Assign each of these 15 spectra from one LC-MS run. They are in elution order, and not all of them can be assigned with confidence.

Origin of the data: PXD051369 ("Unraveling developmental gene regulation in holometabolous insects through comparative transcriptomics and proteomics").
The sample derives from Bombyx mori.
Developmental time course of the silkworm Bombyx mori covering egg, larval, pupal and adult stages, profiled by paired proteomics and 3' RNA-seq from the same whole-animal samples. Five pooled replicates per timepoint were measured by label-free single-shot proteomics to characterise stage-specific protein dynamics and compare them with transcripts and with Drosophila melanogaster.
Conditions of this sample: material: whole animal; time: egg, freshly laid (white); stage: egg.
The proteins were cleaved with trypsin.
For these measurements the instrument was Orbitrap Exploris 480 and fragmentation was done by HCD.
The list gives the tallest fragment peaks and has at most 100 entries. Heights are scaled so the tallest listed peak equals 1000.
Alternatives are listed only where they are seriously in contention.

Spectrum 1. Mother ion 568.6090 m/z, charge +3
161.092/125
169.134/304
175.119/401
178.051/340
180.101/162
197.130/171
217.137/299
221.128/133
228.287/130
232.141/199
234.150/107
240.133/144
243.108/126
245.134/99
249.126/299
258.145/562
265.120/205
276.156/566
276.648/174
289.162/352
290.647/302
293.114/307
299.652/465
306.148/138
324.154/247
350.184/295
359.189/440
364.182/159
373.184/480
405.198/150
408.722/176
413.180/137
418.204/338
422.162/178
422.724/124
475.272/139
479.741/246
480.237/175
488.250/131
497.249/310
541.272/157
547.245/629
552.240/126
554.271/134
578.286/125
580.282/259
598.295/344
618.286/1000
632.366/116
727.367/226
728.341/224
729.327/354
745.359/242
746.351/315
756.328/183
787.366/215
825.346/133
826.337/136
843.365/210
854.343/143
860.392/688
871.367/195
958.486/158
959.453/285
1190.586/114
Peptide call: [+57.0215]-KSSHTFVNQAEENR (0.55); or K[+57.0215]SSHTFVNQAEENR (0.15); or KSSH[+57.0215]TFVNQAEENR (0.05)
Positional isomers that this scan does not fully resolve.
Assignments for the first candidate:
* 618.286 = y5
* 860.392 = y7
* 547.245 = y4
* 373.184 = b6^2+
* 299.652 = b5^2+
* 175.119 = y1
* 729.327 = y6-17
* 289.162 = y2
* 598.295 = b5
* 418.204 = y3
* 746.351 = y6
* 497.249 = b4
* 290.647 = b5-18^2+
* 249.126 = b4^2+
* 959.453 = y8
* 580.282 = b5-18
* 479.741 = b8^2+
* 745.359 = b6
* 727.367 = b6-18
* 728.341 = b6-17
* 843.365 = y7-17
* 265.120 = y4-18^2+
* 480.237 = y8^2+
* 364.182 = b6-18^2+
* 958.486 = b8
* 413.180 = internal SSHT
* 243.108 = internal NQ
* 422.724 = b7^2+

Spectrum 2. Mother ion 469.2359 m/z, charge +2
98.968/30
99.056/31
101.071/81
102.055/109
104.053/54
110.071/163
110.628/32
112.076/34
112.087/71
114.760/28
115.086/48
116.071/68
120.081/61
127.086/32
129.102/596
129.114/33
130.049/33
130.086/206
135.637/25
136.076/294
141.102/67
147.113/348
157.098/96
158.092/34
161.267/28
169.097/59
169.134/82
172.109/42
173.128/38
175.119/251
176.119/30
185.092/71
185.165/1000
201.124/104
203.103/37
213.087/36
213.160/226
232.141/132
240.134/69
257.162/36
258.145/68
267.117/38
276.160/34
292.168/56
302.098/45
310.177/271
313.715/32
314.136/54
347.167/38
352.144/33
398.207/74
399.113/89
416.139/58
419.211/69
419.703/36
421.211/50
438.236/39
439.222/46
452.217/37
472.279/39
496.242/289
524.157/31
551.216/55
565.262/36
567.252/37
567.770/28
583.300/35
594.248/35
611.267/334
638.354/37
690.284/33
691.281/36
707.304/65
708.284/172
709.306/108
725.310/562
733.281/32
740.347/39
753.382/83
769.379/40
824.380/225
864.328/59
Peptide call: IVNN[+0.9840]GEYK (0.99)
Intensity explained: 59%
Assignments:
* 185.165 = a2
* 129.102 = y1-18
* 725.310 = y6
* 147.113 = y1
* 611.267 = y5
* 136.076 = Y immonium
* 496.242 = y4
* 310.177 = y2
* 213.160 = b2
* 824.380 = y7
* 130.086 = y1-17
* 708.284 = y6-17
* 102.055 = E immonium
* 707.304 = y6-18
* 416.139 = internal NN[+0.9840]GE
* 292.168 = y2-18
* 421.211 = y3-18
* 439.222 = y3
* 302.098 = internal N[+0.9840]GE
* 594.248 = y5-17

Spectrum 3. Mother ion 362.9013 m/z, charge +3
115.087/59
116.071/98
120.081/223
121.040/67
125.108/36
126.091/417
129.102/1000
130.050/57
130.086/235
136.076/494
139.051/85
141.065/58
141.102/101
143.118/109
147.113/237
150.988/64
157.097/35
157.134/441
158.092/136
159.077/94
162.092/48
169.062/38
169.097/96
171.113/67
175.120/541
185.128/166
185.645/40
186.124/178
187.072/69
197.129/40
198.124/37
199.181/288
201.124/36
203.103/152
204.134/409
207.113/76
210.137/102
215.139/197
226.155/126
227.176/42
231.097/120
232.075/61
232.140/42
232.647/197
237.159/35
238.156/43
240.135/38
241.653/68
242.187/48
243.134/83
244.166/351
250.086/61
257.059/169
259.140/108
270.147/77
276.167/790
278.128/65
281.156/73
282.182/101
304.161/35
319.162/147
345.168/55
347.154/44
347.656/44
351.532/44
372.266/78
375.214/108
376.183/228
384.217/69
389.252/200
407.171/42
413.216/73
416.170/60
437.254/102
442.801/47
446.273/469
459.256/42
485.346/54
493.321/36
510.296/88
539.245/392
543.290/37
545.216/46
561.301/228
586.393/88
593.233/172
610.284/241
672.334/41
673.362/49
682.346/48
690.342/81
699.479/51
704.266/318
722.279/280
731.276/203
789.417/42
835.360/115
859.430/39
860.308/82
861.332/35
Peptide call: TTK[+57.0215]ITLKPK (0.40)
Assignments:
* 129.102 = y1-18
* 244.166 = y2
* 147.113 = y1
* 130.086 = y1-17
* 203.103 = b2
* 226.155 = y2-18
* 586.393 = y5
* 485.346 = y4
* 699.479 = y6
* 442.801 = y7^2+
* 493.321 = y8^2+

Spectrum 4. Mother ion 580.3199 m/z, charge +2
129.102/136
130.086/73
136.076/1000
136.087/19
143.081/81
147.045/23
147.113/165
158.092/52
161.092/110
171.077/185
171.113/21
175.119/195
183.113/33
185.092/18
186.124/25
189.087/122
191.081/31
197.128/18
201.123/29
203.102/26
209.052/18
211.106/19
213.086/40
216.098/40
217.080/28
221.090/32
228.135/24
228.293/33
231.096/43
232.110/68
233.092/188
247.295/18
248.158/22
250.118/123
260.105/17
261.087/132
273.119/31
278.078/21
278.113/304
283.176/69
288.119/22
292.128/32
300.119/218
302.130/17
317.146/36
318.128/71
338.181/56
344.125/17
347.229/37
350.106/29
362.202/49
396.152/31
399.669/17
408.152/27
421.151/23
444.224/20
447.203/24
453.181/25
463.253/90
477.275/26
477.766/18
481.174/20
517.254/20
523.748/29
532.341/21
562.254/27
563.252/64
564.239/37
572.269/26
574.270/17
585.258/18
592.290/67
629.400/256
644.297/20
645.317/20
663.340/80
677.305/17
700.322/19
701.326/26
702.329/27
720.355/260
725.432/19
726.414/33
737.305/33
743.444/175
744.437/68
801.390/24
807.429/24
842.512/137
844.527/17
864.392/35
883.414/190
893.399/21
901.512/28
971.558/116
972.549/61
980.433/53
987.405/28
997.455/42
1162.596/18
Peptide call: STEVNPK[+57.0215]SIK (0.90)
Intensity explained: 31%
Assignments:
* 629.400 = y5
* 300.119 = b3-18
* 883.414 = b8-17
* 171.077 = b2-18
* 743.444 = y6
* 147.113 = y1
* 842.512 = y7
* 129.102 = y1-18
* 189.087 = b2
* 971.558 = y8
* 161.092 = a2
* 130.086 = y1-17
* 318.128 = b3
* 347.229 = y3
* 726.414 = y6-17
* 477.275 = y8-18^2+
* 532.341 = y4
* 725.432 = y6-18
* 477.766 = y8-17^2+

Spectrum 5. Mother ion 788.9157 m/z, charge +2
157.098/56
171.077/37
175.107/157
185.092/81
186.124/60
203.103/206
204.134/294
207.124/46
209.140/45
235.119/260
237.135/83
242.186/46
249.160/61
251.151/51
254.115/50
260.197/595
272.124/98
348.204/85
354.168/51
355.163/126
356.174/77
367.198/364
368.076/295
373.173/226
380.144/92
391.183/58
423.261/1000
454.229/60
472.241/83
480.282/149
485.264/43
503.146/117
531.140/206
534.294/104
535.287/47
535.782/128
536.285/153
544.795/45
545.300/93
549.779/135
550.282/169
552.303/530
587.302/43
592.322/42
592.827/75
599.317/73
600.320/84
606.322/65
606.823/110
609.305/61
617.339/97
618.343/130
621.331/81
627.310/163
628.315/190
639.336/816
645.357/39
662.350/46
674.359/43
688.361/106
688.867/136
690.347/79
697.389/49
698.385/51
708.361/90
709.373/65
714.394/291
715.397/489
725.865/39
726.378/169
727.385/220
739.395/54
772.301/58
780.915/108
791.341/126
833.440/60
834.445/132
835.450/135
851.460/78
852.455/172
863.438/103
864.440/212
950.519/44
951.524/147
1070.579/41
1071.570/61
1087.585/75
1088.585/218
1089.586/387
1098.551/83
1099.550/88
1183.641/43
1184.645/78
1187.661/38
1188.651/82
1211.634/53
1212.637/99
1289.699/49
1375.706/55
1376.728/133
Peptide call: TTSTVHVHPHLYGK (0.99)
Intensity explained: 26%
Assignments:
* 367.198 = y3
* 204.134 = y2
* 714.394 = y6
* 373.173 = b4-18
* 203.103 = b2
* 726.378 = b7
* 627.310 = b6
* 175.107 = a2
* 536.285 = y9-17^2+ M+1
* 480.282 = y4
* 535.782 = y9-17^2+
* 863.438 = b8
* 272.124 = b3-18
* 617.339 = y5
* 348.204 = internal PHL
* 600.320 = y5-17
* 472.241 = b5-18
* 185.092 = b2-18
* 851.460 = y7
* 1087.585 = y9
* 599.317 = a6
* 609.305 = b6-18
* 186.124 = y2-18
* 391.183 = b4
* 698.385 = a7
* 950.519 = y8
* 485.264 = internal HPHL

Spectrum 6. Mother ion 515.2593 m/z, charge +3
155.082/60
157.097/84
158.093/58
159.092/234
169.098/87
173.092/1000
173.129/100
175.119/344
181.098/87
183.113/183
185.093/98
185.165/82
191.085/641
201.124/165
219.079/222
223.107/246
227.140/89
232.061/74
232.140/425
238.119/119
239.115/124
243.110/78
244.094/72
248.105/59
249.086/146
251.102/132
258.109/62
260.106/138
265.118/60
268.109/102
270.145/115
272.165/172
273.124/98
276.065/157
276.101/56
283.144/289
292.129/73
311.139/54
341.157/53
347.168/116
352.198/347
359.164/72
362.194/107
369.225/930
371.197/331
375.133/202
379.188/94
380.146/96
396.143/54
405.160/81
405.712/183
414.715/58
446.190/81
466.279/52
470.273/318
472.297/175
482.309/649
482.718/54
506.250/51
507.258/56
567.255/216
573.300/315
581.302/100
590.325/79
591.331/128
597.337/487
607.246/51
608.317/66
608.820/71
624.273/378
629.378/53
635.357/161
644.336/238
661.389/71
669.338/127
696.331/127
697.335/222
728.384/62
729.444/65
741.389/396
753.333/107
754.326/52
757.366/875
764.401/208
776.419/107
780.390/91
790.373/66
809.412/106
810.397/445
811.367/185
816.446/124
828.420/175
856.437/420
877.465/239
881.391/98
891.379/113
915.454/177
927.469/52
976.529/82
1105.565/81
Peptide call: FYQEVTDDK[+57.0215]TLK (0.30)
Assignments:
* 283.144 = a2
* 877.465 = y7
* 776.419 = y6
* 976.529 = y8
* 1105.565 = y9
* 608.820 = y10-18^2+ M+1
* 661.389 = y5
* 608.317 = y10-18^2+
* 311.139 = b2

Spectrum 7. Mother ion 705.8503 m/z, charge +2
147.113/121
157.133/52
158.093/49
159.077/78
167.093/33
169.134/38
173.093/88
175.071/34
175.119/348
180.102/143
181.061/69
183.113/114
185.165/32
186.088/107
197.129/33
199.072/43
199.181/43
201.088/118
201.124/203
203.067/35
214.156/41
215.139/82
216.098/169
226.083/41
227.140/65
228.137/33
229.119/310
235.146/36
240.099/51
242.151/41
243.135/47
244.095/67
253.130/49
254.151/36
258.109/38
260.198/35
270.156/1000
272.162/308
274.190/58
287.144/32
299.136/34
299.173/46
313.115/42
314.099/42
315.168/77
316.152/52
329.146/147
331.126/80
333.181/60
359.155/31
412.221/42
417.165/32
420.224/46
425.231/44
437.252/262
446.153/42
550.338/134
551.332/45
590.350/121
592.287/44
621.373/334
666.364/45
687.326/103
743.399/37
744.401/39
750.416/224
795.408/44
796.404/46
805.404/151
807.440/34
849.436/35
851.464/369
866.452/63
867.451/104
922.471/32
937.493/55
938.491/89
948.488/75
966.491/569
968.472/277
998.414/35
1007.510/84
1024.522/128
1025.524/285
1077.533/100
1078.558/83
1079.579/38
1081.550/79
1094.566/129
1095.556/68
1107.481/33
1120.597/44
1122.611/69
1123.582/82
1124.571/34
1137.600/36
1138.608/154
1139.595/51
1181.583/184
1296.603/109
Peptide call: LDSQDTEAIYVR with an M+1 precursor (0.99)
Intensity explained: 35%
Assignments:
* 966.491 = y8
* 851.464 = y7
* 175.119 = y1
* 621.373 = y5
* 229.119 = b2
* 437.252 = y3
* 750.416 = y6
* 201.124 = a2
* 1181.583 = y10
* 550.338 = y4
* 1296.603 = y11
* 1077.533 = y9-17
* 331.126 = internal DSQ
* 948.488 = y8-18
* 274.190 = y2
* 316.152 = b3
* 158.093 = y1-17
* 420.224 = y3-17
* 313.115 = internal DSQ-18
* 446.153 = internal DSQD
* 417.165 = internal DTEA

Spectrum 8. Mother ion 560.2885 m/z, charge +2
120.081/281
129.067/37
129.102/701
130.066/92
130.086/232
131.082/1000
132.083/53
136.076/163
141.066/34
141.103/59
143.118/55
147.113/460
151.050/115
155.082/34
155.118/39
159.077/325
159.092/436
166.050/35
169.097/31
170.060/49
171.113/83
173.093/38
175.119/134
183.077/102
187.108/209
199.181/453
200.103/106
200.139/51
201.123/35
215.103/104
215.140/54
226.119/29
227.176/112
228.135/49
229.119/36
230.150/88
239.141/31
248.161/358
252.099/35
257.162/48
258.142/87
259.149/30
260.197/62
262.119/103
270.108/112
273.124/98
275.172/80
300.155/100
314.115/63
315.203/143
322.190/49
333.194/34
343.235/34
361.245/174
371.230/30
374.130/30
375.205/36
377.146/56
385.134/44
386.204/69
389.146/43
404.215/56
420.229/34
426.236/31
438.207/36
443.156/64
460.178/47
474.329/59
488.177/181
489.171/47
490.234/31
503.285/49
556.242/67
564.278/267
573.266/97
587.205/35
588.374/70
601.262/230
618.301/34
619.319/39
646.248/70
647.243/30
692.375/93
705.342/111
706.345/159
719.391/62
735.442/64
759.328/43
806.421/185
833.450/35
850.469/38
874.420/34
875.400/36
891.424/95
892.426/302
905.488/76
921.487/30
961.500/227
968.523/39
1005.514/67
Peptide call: SAE[-18.0106]DFNIITK (0.85)
Intensity explained: 43%
Assignments:
* 131.082 = a2
* 129.102 = y1-18
* 147.113 = y1
* 248.161 = y2
* 159.077 = b2
* 120.081 = F immonium
* 130.086 = y1-17
* 961.500 = y8
* 488.177 = internal E[-18.0106]DFN
* 361.245 = y3
* 270.108 = b3
* 230.150 = y2-18
* 646.248 = b6
* 588.374 = y5
* 735.442 = y6
* 474.329 = y4
* 377.146 = internal DFN
* 385.134 = b4
* 759.328 = b7
* 850.469 = y7
* 375.205 = internal FNI
* 252.099 = b3-18
* 833.450 = y7-17
* 343.235 = y3-18
* 141.066 = b2-18
* 490.234 = internal DFNI

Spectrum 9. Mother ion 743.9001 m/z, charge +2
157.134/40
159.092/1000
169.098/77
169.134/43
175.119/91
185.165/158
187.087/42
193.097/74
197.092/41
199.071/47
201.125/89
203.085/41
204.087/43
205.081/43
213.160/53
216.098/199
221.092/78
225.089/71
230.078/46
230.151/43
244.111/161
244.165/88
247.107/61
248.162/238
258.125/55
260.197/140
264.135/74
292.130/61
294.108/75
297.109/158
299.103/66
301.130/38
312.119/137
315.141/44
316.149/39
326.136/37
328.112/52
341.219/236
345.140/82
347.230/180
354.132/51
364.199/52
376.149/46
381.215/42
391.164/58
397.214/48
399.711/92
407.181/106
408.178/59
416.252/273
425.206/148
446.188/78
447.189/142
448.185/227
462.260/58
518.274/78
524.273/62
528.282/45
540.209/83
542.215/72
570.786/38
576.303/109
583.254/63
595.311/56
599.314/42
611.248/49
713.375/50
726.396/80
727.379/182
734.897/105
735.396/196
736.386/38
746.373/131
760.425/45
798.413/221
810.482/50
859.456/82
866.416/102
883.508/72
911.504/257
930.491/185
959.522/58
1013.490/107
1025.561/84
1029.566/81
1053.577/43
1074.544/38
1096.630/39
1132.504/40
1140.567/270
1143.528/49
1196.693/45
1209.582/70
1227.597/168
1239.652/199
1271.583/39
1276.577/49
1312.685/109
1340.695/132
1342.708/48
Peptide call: [+42.0106]-RTEVAQAINDSLK (0.30)
Assignments:
* 1140.567 = b10
* 911.504 = b8
* 798.413 = b7
* 735.396 = precursor-17^2+
* 727.379 = b6
* 347.230 = y3
* 1227.597 = b11
* 260.197 = y2
* 1340.695 = b12
* 576.303 = y5
* 1312.685 = a12
* 734.897 = precursor-18^2+
* 399.711 = b7^2+
* 1025.561 = b9
* 883.508 = a8
* 1209.582 = b11-18
* 462.260 = y4
* 959.522 = y9
* 364.199 = b6^2+
* 760.425 = y7
* 528.282 = b4
* 599.314 = b5
* 570.786 = b10^2+

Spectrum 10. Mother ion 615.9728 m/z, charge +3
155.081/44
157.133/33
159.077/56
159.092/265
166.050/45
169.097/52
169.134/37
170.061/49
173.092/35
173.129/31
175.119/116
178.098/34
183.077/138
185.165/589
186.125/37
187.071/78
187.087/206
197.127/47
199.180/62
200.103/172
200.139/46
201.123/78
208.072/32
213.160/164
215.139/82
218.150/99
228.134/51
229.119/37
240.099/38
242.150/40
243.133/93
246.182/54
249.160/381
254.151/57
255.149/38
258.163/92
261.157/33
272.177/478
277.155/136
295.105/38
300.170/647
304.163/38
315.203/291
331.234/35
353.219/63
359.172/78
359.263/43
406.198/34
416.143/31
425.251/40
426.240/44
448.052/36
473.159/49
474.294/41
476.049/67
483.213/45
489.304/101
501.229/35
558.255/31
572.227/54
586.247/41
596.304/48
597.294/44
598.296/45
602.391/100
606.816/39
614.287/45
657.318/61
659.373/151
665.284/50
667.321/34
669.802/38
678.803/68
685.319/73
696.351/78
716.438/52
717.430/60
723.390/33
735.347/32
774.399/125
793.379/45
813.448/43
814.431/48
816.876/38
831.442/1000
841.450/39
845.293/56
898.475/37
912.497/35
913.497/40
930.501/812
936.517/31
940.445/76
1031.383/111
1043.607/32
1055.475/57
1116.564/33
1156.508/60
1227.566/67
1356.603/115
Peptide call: VIYIEATDFKEEMEK with an M+1 precursor (0.98)
Intensity explained: 15%
Assignments:
* 185.165 = a2
* 213.160 = b2
* 1356.603 = y11
* 489.304 = b4
* 940.445 = y7
* 678.803 = y11^2+
* 1227.566 = y10
* 1156.508 = y9
* 1055.475 = y8
* 665.284 = y5
* 614.287 = y10^2+
* 793.379 = y6
* 816.876 = y13^2+
* 669.802 = y11-18^2+
* 735.347 = y12^2+

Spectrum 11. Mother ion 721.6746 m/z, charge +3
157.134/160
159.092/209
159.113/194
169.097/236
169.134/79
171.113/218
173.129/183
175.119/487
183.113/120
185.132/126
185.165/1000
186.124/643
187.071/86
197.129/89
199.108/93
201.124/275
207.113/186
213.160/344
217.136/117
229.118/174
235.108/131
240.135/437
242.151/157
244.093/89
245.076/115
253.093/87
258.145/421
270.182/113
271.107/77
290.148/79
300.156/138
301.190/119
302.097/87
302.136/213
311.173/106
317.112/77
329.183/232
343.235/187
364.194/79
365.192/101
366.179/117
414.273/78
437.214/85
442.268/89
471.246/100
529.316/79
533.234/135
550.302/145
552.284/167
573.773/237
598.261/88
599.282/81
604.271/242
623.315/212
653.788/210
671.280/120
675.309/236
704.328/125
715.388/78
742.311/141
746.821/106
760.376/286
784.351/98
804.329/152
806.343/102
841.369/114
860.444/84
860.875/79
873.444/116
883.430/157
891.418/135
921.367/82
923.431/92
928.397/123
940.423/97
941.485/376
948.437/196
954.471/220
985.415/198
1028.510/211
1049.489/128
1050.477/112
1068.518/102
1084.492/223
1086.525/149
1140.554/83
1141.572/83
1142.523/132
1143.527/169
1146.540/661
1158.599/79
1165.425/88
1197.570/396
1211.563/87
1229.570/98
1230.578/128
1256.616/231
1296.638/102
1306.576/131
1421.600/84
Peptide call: LSGLALDADC[+57.0215]PTGMHATFER with an M+1 precursor (0.98)
Intensity explained: 32%
Assignments:
* 1146.540 = y10
* 175.119 = y1
* 240.135 = b3-18
* 258.145 = b3
* 760.376 = y6
* 201.124 = b2
* 573.773 = y10^2+
* 329.183 = internal SGLA
* 623.315 = y5
* 653.788 = y11^2+
* 948.437 = y8
* 173.129 = a2
* 552.284 = y4
* 242.151 = internal GLA
* 804.329 = y14^2+
* 300.156 = internal ALD
* 891.418 = y7
* 1306.576 = y11
* 1049.489 = y9
* 183.113 = b2-18
* 746.821 = y13^2+
* 442.268 = b5
* 302.097 = internal DAD
* 1421.600 = y12
* 860.875 = y15^2+
* 414.273 = a5

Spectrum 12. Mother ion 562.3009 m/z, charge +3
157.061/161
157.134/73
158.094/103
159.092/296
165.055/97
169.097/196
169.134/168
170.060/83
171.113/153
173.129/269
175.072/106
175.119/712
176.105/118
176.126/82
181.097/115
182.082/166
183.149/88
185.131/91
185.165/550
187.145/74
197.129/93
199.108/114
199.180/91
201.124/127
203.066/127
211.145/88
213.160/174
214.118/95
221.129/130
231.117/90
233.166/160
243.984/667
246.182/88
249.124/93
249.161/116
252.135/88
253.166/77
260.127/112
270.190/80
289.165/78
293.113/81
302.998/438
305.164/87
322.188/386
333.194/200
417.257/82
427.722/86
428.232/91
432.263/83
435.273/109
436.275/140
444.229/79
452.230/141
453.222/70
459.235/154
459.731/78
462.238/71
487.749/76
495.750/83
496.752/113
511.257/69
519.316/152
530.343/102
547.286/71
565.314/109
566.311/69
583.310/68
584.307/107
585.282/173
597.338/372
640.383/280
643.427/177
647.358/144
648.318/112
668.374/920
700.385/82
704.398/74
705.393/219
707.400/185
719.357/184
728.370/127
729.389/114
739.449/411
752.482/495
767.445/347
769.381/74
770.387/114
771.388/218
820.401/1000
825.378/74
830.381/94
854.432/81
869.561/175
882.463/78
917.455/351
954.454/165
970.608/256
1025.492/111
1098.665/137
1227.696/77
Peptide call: LRPTEAVPTAWEWK with an M+1 precursor (0.99)
Intensity explained: 33%
Assignments:
* 820.401 = y6
* 668.374 = b6
* 175.119 = b3-18^2+
* 739.449 = a7
* 597.338 = b5
* 917.455 = y7
* 767.445 = b7
* 159.092 = W immonium
* 640.383 = a6
* 333.194 = y2
* 719.357 = y5
* 459.235 = y7^2+
* 648.318 = y4
* 270.190 = b2
* 444.229 = y3-18
* 253.166 = b2-17
* 462.238 = y3

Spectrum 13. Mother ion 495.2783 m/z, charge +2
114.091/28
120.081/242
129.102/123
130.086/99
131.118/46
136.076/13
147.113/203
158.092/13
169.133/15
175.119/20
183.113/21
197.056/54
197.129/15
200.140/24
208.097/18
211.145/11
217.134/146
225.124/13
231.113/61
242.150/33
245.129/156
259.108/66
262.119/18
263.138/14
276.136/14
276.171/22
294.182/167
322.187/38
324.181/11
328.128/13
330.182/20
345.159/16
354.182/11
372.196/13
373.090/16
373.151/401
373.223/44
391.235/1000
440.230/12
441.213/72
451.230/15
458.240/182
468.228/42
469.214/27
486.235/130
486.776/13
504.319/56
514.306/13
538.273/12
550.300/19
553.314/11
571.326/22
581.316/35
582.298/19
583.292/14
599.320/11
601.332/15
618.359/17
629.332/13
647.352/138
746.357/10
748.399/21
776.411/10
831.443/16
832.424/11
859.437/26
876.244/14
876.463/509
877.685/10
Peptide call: LQ[-17.0265]FNIPFK (0.75)
Assignments:
* 391.235 = y3
* 876.463 = y7
* 373.151 = internal Q[-17.0265]FN
* 120.081 = F immonium
* 147.113 = y1
* 458.240 = a4
* 294.182 = y2
* 245.129 = internal PF
* 217.134 = internal PF-28
* 486.235 = b4
* 129.102 = y1-18
* 130.086 = y1-17
* 259.108 = internal Q[-17.0265]F
* 231.113 = internal Q[-17.0265]F-28
* 504.319 = y4
* 373.223 = y3-18
* 468.228 = b4-18
* 469.214 = b4-17
* 859.437 = y7-17
* 276.171 = y2-18
* 571.326 = a5
* 748.399 = y6-17
* 582.298 = b5-17
* 262.119 = internal FN
* 208.097 = b2-17
* 618.359 = y5
* 601.332 = y5-17
* 197.129 = a2
* 225.124 = b2
* 372.196 = b3
* 599.320 = b5
* 354.182 = b3-18
* 211.145 = internal IP

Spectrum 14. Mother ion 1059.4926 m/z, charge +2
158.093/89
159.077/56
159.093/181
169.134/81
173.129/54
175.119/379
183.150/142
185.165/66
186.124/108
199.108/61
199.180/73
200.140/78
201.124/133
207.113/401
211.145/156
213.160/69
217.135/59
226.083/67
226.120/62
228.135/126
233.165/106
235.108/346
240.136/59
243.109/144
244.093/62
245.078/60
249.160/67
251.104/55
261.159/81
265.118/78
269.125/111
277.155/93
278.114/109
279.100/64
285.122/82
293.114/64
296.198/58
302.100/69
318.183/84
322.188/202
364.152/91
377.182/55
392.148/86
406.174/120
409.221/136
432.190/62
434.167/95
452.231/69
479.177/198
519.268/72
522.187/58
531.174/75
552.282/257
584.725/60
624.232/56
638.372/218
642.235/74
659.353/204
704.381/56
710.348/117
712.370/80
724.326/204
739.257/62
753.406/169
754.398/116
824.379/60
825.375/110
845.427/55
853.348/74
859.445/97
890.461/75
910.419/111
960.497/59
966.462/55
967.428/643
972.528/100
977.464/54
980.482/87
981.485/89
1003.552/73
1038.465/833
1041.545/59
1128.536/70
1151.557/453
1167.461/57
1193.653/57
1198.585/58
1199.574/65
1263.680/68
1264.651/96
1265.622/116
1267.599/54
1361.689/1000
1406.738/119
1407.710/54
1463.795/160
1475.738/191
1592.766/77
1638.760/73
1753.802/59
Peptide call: SFEDYNPIIAGWGDTEFR with an M+1 precursor (0.90)
Intensity explained: 55%
Assignments:
* 1361.689 = y12
* 1038.465 = y9
* 967.428 = y8
* 1151.557 = y10
* 207.113 = a2
* 175.119 = y1
* 235.108 = b2
* 552.282 = y4
* 638.372 = internal PIIAGW
* 724.326 = y6
* 322.188 = y2
* 479.177 = b4
* 1475.738 = y13
* 159.093 = W immonium
* 211.145 = internal PI
* 183.150 = internal PI-28
* 910.419 = y7
* 278.114 = internal YN
* 1264.651 = y11
* 364.152 = b3
* 158.093 = y1-17
* 392.148 = internal FED
* 642.235 = b5
* 853.348 = b7
* 1638.760 = y14
* 279.100 = internal DY
* 739.257 = b6-17
* 245.078 = internal ED
* 1753.802 = y15
* 522.187 = internal EDYN
* 624.232 = b5-18
* 251.104 = internal DY-28

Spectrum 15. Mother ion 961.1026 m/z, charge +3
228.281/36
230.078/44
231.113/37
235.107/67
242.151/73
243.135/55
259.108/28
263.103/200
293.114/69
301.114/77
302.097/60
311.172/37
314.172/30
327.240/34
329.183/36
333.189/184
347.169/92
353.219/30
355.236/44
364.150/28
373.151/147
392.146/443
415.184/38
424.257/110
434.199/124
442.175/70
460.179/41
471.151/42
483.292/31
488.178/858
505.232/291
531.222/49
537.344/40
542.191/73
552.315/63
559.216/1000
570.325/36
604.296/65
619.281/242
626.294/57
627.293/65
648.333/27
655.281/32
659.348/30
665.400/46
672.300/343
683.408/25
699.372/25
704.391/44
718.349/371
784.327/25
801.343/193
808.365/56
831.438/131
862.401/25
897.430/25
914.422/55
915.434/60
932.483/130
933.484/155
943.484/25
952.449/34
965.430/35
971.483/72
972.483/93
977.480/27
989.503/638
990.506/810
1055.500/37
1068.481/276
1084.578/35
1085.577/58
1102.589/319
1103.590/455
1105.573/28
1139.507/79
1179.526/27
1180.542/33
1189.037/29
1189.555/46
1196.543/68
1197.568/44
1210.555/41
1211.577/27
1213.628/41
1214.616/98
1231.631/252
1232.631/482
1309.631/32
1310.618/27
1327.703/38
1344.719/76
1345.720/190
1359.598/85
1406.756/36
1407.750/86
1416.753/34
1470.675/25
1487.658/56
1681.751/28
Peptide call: [+27.9949]-AYELVANYFTGHQYQPYC[+57.0215]SIDGTR (0.85)
Intensity explained: 18%
Assignments:
* 392.146 = b3
* 505.232 = b4
* 1068.481 = y9
* 263.103 = b2
* 333.189 = y3
* 1359.598 = y11
* 1139.507 = y19^2+
* 1196.543 = y10
* 235.107 = a2
* 604.296 = b5
* 808.365 = y7
* 1487.658 = y12
* 965.430 = y16^2+
* 952.449 = b8
* 1180.542 = y20-17^2+
* 1189.037 = y20^2+
* 1681.751 = y14
* 364.150 = a3
* 648.333 = y6
* 1179.526 = y10-17